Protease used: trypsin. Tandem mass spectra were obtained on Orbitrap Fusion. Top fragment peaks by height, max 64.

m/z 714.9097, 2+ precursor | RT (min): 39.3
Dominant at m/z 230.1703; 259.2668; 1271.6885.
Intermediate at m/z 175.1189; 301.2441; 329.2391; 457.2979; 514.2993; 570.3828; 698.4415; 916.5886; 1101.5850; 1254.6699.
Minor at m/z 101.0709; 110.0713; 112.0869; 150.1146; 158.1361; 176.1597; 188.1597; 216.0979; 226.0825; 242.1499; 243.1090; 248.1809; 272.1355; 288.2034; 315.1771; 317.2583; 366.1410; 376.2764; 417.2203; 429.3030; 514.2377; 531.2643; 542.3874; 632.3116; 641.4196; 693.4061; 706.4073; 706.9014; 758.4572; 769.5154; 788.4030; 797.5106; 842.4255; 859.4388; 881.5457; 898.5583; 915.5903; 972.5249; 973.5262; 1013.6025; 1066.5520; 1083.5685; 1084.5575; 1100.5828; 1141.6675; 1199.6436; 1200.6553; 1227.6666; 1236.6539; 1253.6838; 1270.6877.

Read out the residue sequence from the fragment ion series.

The precursor ion at m/z 714.9097 carries charge 2+, so its neutral mass is 1427.805 Da.

y series | from C-terminus | start H2O + H+ (19.018):
y1 175.1189: +156.1011 = R
y3 417.2203: +242.1014 = a gap (could be N + Q, in either order)
y4 531.2643: +114.0440 = N
y5 632.3116: +101.0473 = T
y ion 788.4030: +156.0914 = a gap (could be R, or G + V, in either order)
y ion 859.4388: +71.0358 = A
y ion 972.5249: +113.0861 = L/I
y ion 1100.5828: +128.0579 = Q
From the last y ion up to MH+: 328.23 = V with the terminal +229.16

Here is the b series, read from the N-terminus and starting from a proton (1.007):
b1 329.2391: +328.2318 = V with the terminal +229.16
b2 457.2979: +128.0588 = Q
b3 570.3828: +113.0849 = L/I
b4 641.4196: +71.0368 = A
b5 698.4415: +57.0219 = G
b6 797.5106: +99.0691 = V
b7 898.5583: +101.0477 = T

Putting the steps together: [+229.1629]-VQLAGVTN<gap 242.1014>R. This is not a full sequence. Leu and Ile weigh the same, so both are written L.

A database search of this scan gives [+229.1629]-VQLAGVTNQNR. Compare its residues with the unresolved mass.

Gap 242.1014 -> QN (242.102)
Its calculated mass is 1427.805 Da, and the precursor gives 1427.805.

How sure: 99%
Matched peaks:
* 101.0709 = Imm-Q
* 112.0869 = Imm-R-NH3
* 175.1189 = y1
* 230.1703 = tag ion
* 242.1499 = internal LAG
* 272.1355 = y2-NH3
* 301.2441 = a1
* 329.2391 = b1
* 417.2203 = y3
* 429.3030 = a2
* 457.2979 = b2
* 514.2377 = y4-NH3
* 531.2643 = y4
* 542.3874 = a3
* 570.3828 = b3
* 632.3116 = y5
* 641.4196 = b4
* 698.4415 = b5
* 769.5154 = a6
* 788.4030 = y7
* 797.5106 = b6
* 859.4388 = y8
* 898.5583 = b7
* 972.5249 = y9
* 1100.5828 = y10